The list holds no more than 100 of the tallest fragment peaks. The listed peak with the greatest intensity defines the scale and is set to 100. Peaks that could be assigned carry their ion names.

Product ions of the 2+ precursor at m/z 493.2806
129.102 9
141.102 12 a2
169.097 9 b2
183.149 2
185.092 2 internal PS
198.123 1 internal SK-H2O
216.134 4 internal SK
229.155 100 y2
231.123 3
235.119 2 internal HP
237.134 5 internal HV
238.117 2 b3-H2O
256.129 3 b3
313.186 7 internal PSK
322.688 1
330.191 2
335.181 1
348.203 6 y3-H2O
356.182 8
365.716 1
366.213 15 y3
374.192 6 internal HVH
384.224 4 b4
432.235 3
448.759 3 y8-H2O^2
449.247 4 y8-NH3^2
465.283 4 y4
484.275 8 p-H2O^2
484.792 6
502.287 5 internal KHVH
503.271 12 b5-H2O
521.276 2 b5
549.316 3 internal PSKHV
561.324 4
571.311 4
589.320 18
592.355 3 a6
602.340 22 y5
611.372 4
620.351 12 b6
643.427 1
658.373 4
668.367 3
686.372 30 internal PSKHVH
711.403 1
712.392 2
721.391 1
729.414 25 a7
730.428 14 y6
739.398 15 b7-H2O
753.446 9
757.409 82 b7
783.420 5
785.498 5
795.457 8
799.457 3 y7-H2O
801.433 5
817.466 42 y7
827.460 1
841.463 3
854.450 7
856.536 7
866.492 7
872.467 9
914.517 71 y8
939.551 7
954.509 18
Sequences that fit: {"APSKHVHPL": "99%"}
Modifications: none
Precursor mass error: -3.9 ppm
Explained intensity: 76%
Bond coverage: 7 of 8
Source protein: General transcription and DNA repair factor IIH helicase/translocase subunit XPB (ERCC3, P19447)
Protein's organism: Homo sapiens
Order taken from the database: P8-L9

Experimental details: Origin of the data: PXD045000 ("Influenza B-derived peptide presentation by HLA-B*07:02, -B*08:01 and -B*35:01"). Species sampled: Homo sapiens. Sample details: strain: C1R.B*07:02; material: B-lymphoblastoid cells; genotype: transfected with HLA-B*07:02; treatment: uninfected; extract: HLA class I peptides immunopurified with W6/32 antibody; fraction: pool 8. The experiment did not involve protease digestion of the sample. Spectra were acquired on Q Exactive.